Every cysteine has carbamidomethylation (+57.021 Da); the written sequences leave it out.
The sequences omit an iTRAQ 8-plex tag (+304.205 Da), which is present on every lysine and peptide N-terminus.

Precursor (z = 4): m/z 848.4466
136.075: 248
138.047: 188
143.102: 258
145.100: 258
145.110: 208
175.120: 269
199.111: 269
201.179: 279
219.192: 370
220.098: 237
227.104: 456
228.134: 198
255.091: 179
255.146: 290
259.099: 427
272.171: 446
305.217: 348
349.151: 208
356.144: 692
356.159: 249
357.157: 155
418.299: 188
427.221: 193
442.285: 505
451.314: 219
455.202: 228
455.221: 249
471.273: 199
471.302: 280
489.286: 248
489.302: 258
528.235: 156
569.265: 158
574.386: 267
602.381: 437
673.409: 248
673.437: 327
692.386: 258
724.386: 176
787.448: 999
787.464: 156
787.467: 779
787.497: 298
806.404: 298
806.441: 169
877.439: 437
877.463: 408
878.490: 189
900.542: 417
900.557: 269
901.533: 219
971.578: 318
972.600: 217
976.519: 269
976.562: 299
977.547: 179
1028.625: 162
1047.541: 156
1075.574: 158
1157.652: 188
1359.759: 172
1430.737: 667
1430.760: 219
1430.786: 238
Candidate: PSIANLAGENSFIDNLPEEVVANSYGLPR
Probability: 99%
Modifications: only the fixed ones; Molecular formula: C143[13C]7H236N39[15N]O49; Mass error: +4.8 ppm; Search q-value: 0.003; Measured neutral mass: 3389.757 Da
Peaks accounted for: 356.144 -> internal-PEE, 1430.737 -> y13, 442.285 -> y4, 272.171 -> y2, 602.381 -> b3, 900.542 -> b6, 877.463 -> y8, 971.578 -> b7, 806.404 -> y7, 255.146 -> y2-NH3, 976.519 -> y9, 175.120 -> y1, 574.386 -> a3, 489.302 -> b2, 692.386 -> y6, 673.409 -> b4, 136.075 -> Imm-Y, 349.151 -> internal-NSF, 1157.652 -> b9, 1075.574 -> y10, 787.464 -> b5

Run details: Sample species: Arachis hypogaea. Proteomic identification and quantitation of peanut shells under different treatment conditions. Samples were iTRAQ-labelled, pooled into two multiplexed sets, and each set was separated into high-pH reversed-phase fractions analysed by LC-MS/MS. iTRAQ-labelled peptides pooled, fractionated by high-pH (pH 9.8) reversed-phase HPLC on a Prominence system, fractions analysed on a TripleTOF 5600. Digestion enzyme: trypsin. MS instrument: TripleTOF 5600.